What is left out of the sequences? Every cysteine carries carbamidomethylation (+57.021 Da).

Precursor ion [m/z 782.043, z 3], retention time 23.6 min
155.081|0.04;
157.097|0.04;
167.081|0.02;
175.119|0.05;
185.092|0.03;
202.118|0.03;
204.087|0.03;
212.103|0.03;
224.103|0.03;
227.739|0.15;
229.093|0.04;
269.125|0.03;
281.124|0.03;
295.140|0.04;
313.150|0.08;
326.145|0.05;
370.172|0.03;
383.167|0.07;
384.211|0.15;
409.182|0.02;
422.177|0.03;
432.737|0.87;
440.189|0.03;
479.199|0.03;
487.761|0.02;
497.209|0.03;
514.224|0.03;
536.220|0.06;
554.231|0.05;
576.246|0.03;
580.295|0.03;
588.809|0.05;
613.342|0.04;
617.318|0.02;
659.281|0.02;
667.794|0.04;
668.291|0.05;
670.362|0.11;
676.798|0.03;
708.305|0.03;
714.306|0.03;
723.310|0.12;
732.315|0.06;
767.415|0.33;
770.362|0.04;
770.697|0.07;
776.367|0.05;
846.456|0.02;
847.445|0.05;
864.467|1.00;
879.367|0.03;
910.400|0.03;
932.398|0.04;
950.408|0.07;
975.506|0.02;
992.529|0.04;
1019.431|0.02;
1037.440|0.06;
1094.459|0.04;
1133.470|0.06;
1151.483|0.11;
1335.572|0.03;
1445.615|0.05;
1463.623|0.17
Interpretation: GSGLWSRWKVYGTTDDLCSR - 0.50; else MGSGIERMGPLGLDHMASSIER - 0.10; else something else - 0.40
What each peak is (best match): 383.167 [y6^2+], 175.119 [y1], 776.367 [prec-NH3^3+], 422.177 [y3]

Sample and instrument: Proteins were proteolysed with trypsin. These are HCD spectra.